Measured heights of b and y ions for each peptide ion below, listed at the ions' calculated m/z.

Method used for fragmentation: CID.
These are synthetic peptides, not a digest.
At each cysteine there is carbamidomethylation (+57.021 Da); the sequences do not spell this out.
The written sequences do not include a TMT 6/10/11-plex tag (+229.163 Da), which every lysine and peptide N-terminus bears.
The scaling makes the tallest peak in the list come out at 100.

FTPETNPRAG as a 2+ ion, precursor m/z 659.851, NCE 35
	mz=1016.525 height=3 ion=b7
	mz=942.464 height=54 ion=y9
	mz=919.472 height=61 ion=b6
	mz=841.416 height=83 ion=y8
	mz=805.429 height=16 ion=b5
	mz=744.363 height=7 ion=y7
	mz=704.382 height=51 ion=b4
	mz=622.335 height=97 ion=b9 2+
	mz=615.321 height=100 ion=y6
	mz=586.817 height=96 ion=b8 2+
	mz=575.339 height=9 ion=b3
	mz=514.273 height=12 ion=y5
	mz=478.286 height=49 ion=b2
	mz=471.736 height=12 ion=y9 2+
	mz=421.212 height=2 ion=y8 2+
	mz=400.230 height=22 ion=y4
	mz=377.239 height=46 ion=b1
	mz=372.685 height=4 ion=y7 2+
	mz=308.164 height=6 ion=y6 2+
	mz=303.178 height=4 ion=y3
	mz=257.640 height=1 ion=y5 2+

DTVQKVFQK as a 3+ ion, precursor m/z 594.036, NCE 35
	mz=1404.825 height=1 ion=b8
	mz=1276.767 height=3 ion=b7
	mz=1129.698 height=3 ion=b6
	mz=1107.729 height=2 ion=y5
	mz=1030.630 height=3 ion=b5
	mz=750.471 height=28 ion=y4
	mz=718.456 height=100 ion=y8 2+
	mz=702.916 height=46 ion=b8 2+
	mz=673.372 height=14 ion=b4
	mz=667.932 height=27 ion=y7 2+
	mz=651.403 height=66 ion=y3
	mz=638.887 height=52 ion=b7 2+
	mz=618.397 height=29 ion=y6 2+
	mz=565.353 height=88 ion=b6 2+
	mz=554.368 height=20 ion=y5 2+
	mz=545.313 height=14 ion=b3
	mz=515.818 height=88 ion=b5 2+
	mz=504.334 height=29 ion=y2
	mz=446.245 height=13 ion=b2
	mz=376.276 height=31 ion=y1
	mz=375.739 height=2 ion=y4 2+
	mz=345.197 height=29 ion=b1
	mz=188.642 height=2 ion=y1 2+

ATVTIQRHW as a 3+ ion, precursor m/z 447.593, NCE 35
	mz=843.514 height=2 ion=b6
	mz=840.448 height=5 ion=y6
	mz=739.400 height=19 ion=y5
	mz=715.455 height=7 ion=b5
	mz=626.316 height=71 ion=y4
	mz=602.371 height=56 ion=b4
	mz=568.841 height=100 ion=b8 2+
	mz=520.785 height=2 ion=y8 2+
	mz=501.323 height=66 ion=b3
	mz=500.311 height=40 ion=b7 2+
	mz=498.257 height=21 ion=y3
	mz=470.262 height=2 ion=y7 2+
	mz=420.727 height=26 ion=y6 2+
	mz=402.255 height=18 ion=b2
	mz=370.204 height=25 ion=y5 2+
	mz=342.156 height=9 ion=y2
	mz=313.662 height=7 ion=y4 2+
	mz=301.207 height=9 ion=b1
	mz=249.632 height=1 ion=y3 2+
	mz=205.097 height=18 ion=y1

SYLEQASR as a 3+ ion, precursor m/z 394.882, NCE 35
	mz=722.392 height=5 ion=b4
	mz=703.373 height=6 ion=y6
	mz=593.350 height=29 ion=b3
	mz=590.289 height=32 ion=y5
	mz=480.266 height=97 ion=b2
	mz=461.247 height=100 ion=y4
	mz=433.722 height=2 ion=y7 2+
	mz=352.190 height=49 ion=y6 2+
	mz=333.188 height=32 ion=y3
	mz=317.202 height=3 ion=b1
	mz=295.648 height=12 ion=y5 2+
	mz=262.151 height=16 ion=y2
	mz=231.127 height=8 ion=y4 2+
	mz=175.119 height=13 ion=y1

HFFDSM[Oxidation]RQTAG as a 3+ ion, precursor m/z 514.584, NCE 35
	mz=881.378 height=20 ion=y8
	mz=863.425 height=4 ion=b5
	mz=776.393 height=12 ion=b4
	mz=766.351 height=18 ion=y7
	mz=733.856 height=10 ion=b10 2+
	mz=698.337 height=100 ion=b9 2+
	mz=679.319 height=8 ion=y6
	mz=661.366 height=10 ion=b3
	mz=647.814 height=44 ion=b8 2+
	mz=588.261 height=6 ion=y10 2+
	mz=583.784 height=10 ion=b7 2+
	mz=532.284 height=8 ion=y5
	mz=441.193 height=4 ion=y8 2+
	mz=432.216 height=34 ion=b5 2+
	mz=388.700 height=64 ion=b4 2+
	mz=383.679 height=6 ion=y7 2+
	mz=376.183 height=2 ion=y4
	mz=367.229 height=34 ion=b1
	mz=331.187 height=24 ion=b3 2+
	mz=257.652 height=8 ion=b2 2+
	mz=248.124 height=10 ion=y3

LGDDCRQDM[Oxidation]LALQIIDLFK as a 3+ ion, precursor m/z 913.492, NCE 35
	mz=1549.922 height=18 ion=y11
	mz=1218.766 height=9 ion=y8
	mz=1198.611 height=9 ion=y18 2+
	mz=1189.547 height=9 ion=b8
	mz=1182.100 height=36 ion=b18 2+
	mz=1112.587 height=55 ion=y16 2+
	mz=1108.566 height=50 ion=b17 2+
	mz=1105.682 height=14 ion=y7
	mz=1055.073 height=77 ion=y15 2+
	mz=1052.024 height=100 ion=b16 2+
	mz=994.511 height=36 ion=b15 2+
	mz=977.623 height=32 ion=y6
	mz=975.058 height=5 ion=y14 2+
	mz=946.461 height=5 ion=b6
	mz=937.969 height=55 ion=b14 2+
	mz=897.008 height=18 ion=y13 2+
	mz=881.427 height=100 ion=b13 2+
	mz=864.539 height=55 ion=y5
	mz=832.978 height=5 ion=y12 2+
	mz=817.397 height=41 ion=b12 2+
	mz=790.360 height=9 ion=b5
	mz=775.465 height=9 ion=y11 2+
	mz=760.855 height=18 ion=b11 2+
	mz=751.455 height=55 ion=y4
	mz=725.337 height=32 ion=b10 2+
	mz=668.795 height=14 ion=b9 2+
	mz=636.428 height=73 ion=y3
	mz=630.330 height=77 ion=b4
	mz=595.277 height=77 ion=b8 2+
	mz=537.764 height=5 ion=b7 2+
	mz=523.344 height=32 ion=y2
	mz=515.303 height=27 ion=b3
	mz=489.315 height=5 ion=y6 2+
	mz=473.734 height=14 ion=b6 2+
	mz=376.276 height=27 ion=y1
	mz=343.254 height=5 ion=b1

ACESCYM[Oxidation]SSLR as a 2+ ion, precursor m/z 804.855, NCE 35
	mz=1434.590 height=8 ion=b10
	mz=1321.506 height=6 ion=b9
	mz=1308.502 height=12 ion=y10
	mz=1234.474 height=5 ion=b8
	mz=1148.471 height=9 ion=y9
	mz=1147.442 height=8 ion=b7
	mz=1019.428 height=22 ion=y8
	mz=1000.407 height=21 ion=b6
	mz=932.396 height=4 ion=y7
	mz=837.343 height=16 ion=b5
	mz=772.366 height=100 ion=y6
	mz=677.313 height=10 ion=b4
	mz=609.302 height=2 ion=y5
	mz=590.281 height=36 ion=b3
	mz=462.267 height=10 ion=y4
	mz=461.238 height=10 ion=b2
	mz=375.235 height=5 ion=y3
	mz=301.207 height=11 ion=b1
	mz=288.203 height=2 ion=y2

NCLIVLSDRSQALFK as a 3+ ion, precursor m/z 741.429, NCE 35
	mz=1280.716 height=3 ion=y9
	mz=1144.623 height=45 ion=b8
	mz=1078.657 height=8 ion=y7
	mz=1029.596 height=8 ion=b7
	mz=942.564 height=37 ion=b6
	mz=940.037 height=47 ion=y14 2+
	mz=924.006 height=34 ion=b14 2+
	mz=922.556 height=42 ion=y6
	mz=860.022 height=34 ion=y13 2+
	mz=850.472 height=29 ion=b13 2+
	mz=835.524 height=13 ion=y5
	mz=829.480 height=58 ion=b5
	mz=803.480 height=21 ion=y12 2+
	mz=793.930 height=18 ion=b12 2+
	mz=758.411 height=16 ion=b11 2+
	mz=746.938 height=32 ion=y11 2+
	mz=730.412 height=37 ion=b4
	mz=707.465 height=34 ion=y4
	mz=697.404 height=26 ion=y10 2+
	mz=694.382 height=5 ion=b10 2+
	mz=650.866 height=16 ion=b9 2+
	mz=640.862 height=18 ion=y9 2+
	mz=636.428 height=42 ion=y3
	mz=617.328 height=39 ion=b3
	mz=597.346 height=11 ion=y8 2+
	mz=539.832 height=100 ion=y7 2+
	mz=523.344 height=55 ion=y2
	mz=504.244 height=24 ion=b2
	mz=376.276 height=39 ion=y1
	mz=344.213 height=13 ion=b1

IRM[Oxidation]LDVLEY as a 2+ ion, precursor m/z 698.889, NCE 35
	mz=1086.654 height=12 ion=b7
	mz=973.570 height=6 ion=b6
	mz=646.391 height=6 ion=b3
	mz=608.352 height=100 ion=b8 2+
	mz=543.831 height=24 ion=b7 2+
	mz=487.289 height=12 ion=b6 2+
	mz=437.755 height=29 ion=b5 2+

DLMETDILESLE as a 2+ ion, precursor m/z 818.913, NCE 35
	mz=1376.682 height=25 ion=b10
	mz=1289.650 height=67 ion=b9
	mz=1179.545 height=8 ion=y10
	mz=1160.607 height=50 ion=b8
	mz=1048.505 height=50 ion=y9
	mz=1047.523 height=100 ion=b7
	mz=934.439 height=17 ion=b6
	mz=718.364 height=25 ion=b4
	mz=703.387 height=17 ion=y6
	mz=590.303 height=50 ion=y5
	mz=589.322 height=17 ion=b3
	mz=477.219 height=25 ion=y4
	mz=458.281 height=17 ion=b2
	mz=348.177 height=17 ion=y3
	mz=345.197 height=17 ion=b1

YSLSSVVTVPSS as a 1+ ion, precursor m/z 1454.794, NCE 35
	mz=1349.751 height=2 ion=b11
	mz=1165.667 height=70 ion=b9
	mz=1066.598 height=70 ion=b8
	mz=965.551 height=100 ion=b7
	mz=866.482 height=56 ion=b6
	mz=767.414 height=23 ion=b5
	mz=680.382 height=9 ion=b4
	mz=593.350 height=7 ion=b3
	mz=480.266 height=2 ion=b2